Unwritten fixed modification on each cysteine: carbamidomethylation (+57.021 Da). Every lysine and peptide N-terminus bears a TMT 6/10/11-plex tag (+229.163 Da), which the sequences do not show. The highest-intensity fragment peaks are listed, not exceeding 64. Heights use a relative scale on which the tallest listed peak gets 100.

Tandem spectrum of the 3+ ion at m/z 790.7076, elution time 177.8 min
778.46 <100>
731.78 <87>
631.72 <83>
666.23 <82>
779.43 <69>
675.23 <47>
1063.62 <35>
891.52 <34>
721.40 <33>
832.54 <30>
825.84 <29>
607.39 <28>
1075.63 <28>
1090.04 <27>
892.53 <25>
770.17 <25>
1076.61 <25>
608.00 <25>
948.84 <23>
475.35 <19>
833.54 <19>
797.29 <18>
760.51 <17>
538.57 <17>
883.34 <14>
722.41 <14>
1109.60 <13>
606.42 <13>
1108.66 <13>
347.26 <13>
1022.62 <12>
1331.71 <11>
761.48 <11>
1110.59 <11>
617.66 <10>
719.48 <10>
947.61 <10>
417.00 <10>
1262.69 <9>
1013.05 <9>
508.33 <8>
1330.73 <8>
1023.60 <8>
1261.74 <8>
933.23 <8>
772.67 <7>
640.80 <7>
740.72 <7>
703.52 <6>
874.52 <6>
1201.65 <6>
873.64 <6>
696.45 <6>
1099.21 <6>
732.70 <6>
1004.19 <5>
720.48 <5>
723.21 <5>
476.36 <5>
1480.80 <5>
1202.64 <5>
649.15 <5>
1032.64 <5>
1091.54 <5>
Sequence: YDPNIDQWSMLGDMQTAR [firm]
Modified residues: only the fixed ones | Elemental formula: C99[13C]4H157N26[15N]O33S2 | Matched intensity: 57% | Backbone bonds with an ion: 13 of 17 | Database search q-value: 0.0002 | Protein match: Kelch-like protein 12 (KLHL12, Q53G59) | Protein positions: 399-416 | Order not fixed by the main ion series: Y1-D2, P3-N4, T16-R18
Explained peaks: y7 (778.46); b9-H2O^2+ (666.23); b9^2+ (675.23); y8 (891.52); y6 (721.40); b5 (832.54); b7 (1075.63); y8 M+1 (892.53); y13^2+ (770.17); b14^2+ (948.84); y4 (475.35); b5 M+1 (833.54); b11^2+ (797.29); y7-H2O (760.51); b7^2+ (538.57); y15^2+ or b13^2+ (883.34); y6 M+1 (722.41); y10 (1109.60); y5 (606.42); y3 (347.26); y9 (1022.62); b9-NH3 (1331.71); y7-H2O M+1 (761.48); y10 M+1 (1110.59); b4 (719.48); b6 (947.61); b5^2+ (417.00); b2 (508.33); b9-H2O (1330.73); y9 M+1 (1023.60); b8 (1261.74); b10^2+ (740.72); y8-H2O (873.64); b4 M+1 (720.48); y4 M+1 (476.36); y10-H2O (1091.54)

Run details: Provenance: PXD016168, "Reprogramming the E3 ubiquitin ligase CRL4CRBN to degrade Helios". Source organism: Homo sapiens. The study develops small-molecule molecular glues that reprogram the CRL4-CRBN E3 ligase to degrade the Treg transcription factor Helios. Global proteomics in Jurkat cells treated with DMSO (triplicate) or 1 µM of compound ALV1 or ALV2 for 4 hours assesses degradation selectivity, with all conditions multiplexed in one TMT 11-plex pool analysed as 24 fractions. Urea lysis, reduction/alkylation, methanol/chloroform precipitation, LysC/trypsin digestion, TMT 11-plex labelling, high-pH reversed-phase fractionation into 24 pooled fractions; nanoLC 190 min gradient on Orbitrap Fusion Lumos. Conditions of this sample: run type: fraction series; strain: Jurkat; material: cells; health: T-cell acute lymphoblastic leukemia cell line; time: 4 hours; tmt channels: vehicle (DMSO) x3, ALV1 1 µM, ALV2 1 µM; fraction: 18. The digest was prepared with trypsin. MS/MS on Orbitrap Fusion Lumos, fragmentation by CID. The fragment scans are low resolution (about ±0.5 m/z).